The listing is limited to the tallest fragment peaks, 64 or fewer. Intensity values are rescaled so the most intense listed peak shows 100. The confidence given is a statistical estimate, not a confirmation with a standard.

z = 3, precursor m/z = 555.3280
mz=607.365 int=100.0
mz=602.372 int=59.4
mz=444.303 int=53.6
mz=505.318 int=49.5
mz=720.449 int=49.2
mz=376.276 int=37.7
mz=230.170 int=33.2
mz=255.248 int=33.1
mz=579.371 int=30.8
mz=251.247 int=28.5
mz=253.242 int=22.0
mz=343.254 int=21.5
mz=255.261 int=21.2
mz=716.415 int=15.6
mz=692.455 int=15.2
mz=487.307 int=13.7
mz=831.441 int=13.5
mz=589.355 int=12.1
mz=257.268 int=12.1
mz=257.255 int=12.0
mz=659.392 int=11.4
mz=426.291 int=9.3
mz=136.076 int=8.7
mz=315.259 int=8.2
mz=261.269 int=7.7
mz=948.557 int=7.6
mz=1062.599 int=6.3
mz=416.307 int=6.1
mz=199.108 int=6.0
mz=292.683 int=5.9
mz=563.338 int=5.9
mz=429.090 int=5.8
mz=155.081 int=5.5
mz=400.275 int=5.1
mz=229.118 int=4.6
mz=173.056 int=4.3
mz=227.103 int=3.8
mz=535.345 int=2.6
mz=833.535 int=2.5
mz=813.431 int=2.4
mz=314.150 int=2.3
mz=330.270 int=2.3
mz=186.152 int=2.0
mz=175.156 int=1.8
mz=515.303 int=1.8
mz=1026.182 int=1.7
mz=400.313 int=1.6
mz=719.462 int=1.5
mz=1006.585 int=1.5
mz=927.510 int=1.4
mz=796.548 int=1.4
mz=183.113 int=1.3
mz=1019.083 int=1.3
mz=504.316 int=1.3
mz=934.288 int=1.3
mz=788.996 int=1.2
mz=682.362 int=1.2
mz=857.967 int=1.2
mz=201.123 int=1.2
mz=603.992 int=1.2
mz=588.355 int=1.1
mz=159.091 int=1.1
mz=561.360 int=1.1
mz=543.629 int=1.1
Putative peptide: [TMT6plex]-LTYILDGGPEK[TMT6plex]
Reliability: 99%
PTMs: a TMT 6/10/11-plex tag on the N-terminus and a TMT 6/10/11-plex tag on K11 | Formula: C71[13C]8H128N14[15N]2O22 | Bonds covered: 10 of 10 | Residues the ladder does not order: none
Assigned peaks:
mz,ion
136.076,immonium Y
155.081,internal GP
173.056,internal DG
199.108,internal PE-CO
201.123,internal LD-CO
227.103,internal PE
229.118,internal LD
230.170,tag ion
292.683,y3-H2O(2+)
315.259,a1
343.254,b1
376.276,y1
416.307,a2
426.291,b2-H2O
444.303,b2
487.307,y2-H2O
505.318,y2
579.371,a3
589.355,b3-H2O
602.372,y3
607.365,b3
659.392,y4
692.455,a4
716.415,y5
720.449,b4
813.431,y6-H2O
831.441,y6
833.535,b5
948.557,b6
1062.599,b8

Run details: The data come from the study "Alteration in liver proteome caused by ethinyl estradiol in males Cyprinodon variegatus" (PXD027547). Source organism: Cyprinodon variegatus. Experimental condition: run type: fraction series; material: liver; sex: male; TMT mix: 5 ethinyl estradiol 100 ng/L pools and 5 solvent control (DMSO) pools; time: 7 days exposure. The digest was prepared with trypsin. MS instrument: LTQ Orbitrap Elite.